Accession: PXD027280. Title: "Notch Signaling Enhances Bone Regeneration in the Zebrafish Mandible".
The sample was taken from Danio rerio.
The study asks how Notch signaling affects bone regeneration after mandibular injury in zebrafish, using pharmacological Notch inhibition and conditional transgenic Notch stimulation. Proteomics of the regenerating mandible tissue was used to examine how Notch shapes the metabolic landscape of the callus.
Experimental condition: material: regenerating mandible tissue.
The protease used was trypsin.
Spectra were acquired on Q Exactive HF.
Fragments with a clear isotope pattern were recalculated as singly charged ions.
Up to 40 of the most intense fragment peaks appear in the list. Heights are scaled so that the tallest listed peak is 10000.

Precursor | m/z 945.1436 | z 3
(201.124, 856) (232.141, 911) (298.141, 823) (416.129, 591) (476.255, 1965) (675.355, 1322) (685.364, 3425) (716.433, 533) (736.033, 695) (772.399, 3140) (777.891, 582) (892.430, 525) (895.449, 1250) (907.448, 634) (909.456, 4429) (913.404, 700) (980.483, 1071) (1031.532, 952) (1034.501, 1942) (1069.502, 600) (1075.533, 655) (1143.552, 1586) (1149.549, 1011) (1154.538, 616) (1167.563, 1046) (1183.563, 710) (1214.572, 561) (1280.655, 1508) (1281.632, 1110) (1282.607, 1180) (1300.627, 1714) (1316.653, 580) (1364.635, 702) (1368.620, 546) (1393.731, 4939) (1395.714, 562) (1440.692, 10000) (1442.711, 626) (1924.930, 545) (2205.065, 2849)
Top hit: SLIDSLHEQGSLLPEAYAHSPQVEGR, very high, 99%
Molecular formula: C123H193N35O42
Calculated monoisotopic mass: 2832.4042 Da
Cleavages seen: 14 of 25
Protein: Spectrin beta chain (sptbn2, A0AB32TRJ9)
Protein positions: 801-826
Fragment assignments: 201.124 [b(2)]; 232.141 [y(2)]; 298.141 [internal PEA]; 685.364 [y(6)]; 772.399 [y(7)]; 892.430 [y(8)-NH3]; 895.449 [b(8)]; 909.456 [y(8)]; 980.483 [y(9)]; 1031.532 [b(19)²⁺]; 1034.501 [y(19)²⁺]; 1143.552 [y(10)]; 1149.549 [b(11)-H2O]; 1167.563 [b(11)]; 1214.572 [y(11)]; 1280.655 [b(12)]; 1393.731 [b(13)]; 1440.692 [y(13)]; 1924.930 [b(18)]; 2205.065 [y(20)]